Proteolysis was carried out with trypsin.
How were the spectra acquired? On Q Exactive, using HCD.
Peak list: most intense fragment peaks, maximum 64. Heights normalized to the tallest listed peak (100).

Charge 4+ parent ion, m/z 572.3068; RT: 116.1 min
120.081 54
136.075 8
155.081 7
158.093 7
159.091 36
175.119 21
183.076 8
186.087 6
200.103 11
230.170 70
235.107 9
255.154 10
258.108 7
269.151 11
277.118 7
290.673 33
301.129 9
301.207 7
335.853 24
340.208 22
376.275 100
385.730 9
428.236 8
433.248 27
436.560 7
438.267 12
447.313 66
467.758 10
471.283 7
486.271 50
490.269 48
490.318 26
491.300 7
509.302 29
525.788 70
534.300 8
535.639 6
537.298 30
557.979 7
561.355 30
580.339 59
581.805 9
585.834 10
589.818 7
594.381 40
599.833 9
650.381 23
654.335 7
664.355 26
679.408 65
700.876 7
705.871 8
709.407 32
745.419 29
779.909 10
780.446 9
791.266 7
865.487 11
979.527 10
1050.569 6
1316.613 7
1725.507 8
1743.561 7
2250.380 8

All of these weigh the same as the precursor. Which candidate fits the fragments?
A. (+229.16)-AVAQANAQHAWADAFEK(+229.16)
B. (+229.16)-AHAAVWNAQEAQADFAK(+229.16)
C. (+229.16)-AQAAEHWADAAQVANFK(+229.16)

Option: B; peptide: (+229.16)-AHAAVWNAQEAQADFAK(+229.16).

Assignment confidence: very strong, 99%
Peaks accounted for:
  376.275 y1 +K(+229.16)
  447.313 y2 +A
  594.381 y3 +F
  709.407 y4 +D
  780.446 y5 +A
  301.207 b1 +(+229.16)-A
  438.267 b2 +H
  509.302 b3 +A
  255.154 b3++
  580.339 b4 +A
  290.673 b4++
  679.408 b5 +V
  340.208 b5++
  865.487 b6 +W
  433.248 b6++
  979.527 b7 +N
  490.269 b7++
  1050.569 b8 +A
  525.788 b8++
  589.818 b9++ +Q
  654.335 b10++ +E
  158.093 internal NA-CO
  186.087 internal NA
  200.103 internal AQ
  258.108 internal QE
  301.129 internal WN
  120.081 imm(F)
  159.091 imm(W)
  230.170 intact tag